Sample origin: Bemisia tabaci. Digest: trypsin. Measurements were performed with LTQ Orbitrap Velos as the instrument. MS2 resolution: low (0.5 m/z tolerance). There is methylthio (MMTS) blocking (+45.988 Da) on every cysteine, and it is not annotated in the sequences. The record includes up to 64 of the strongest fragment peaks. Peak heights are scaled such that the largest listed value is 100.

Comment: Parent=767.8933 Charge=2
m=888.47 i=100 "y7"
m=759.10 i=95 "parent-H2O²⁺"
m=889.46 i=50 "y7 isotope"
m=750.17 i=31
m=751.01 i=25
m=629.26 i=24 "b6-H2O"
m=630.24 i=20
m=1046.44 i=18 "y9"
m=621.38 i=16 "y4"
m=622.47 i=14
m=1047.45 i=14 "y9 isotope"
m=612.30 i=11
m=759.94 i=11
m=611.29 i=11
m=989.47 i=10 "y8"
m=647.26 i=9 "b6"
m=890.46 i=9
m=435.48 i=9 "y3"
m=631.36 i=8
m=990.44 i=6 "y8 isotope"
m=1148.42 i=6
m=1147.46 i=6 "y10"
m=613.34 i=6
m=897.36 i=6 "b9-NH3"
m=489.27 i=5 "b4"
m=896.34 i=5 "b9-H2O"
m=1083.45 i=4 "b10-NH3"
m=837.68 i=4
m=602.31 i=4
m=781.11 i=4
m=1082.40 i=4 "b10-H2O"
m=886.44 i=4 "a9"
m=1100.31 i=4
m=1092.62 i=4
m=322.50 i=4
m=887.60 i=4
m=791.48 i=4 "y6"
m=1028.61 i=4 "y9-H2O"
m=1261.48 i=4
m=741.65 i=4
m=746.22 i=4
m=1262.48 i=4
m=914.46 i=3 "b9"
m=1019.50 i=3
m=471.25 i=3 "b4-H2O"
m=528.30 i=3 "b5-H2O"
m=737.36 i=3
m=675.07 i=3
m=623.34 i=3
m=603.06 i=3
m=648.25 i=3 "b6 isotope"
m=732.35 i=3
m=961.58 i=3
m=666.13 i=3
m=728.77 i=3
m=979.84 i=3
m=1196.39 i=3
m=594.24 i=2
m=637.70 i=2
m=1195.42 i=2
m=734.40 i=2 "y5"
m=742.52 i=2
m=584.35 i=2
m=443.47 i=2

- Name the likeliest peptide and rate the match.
  1. WSNTGTPGLWIFR (0.99)

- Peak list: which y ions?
  y3, y4, y5, y6, y7, y8, y9 and y10.

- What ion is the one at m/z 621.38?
  The peak at m/z 621.38 is the ion y4, which here means the last 4 residues (WIFR), charge 1+.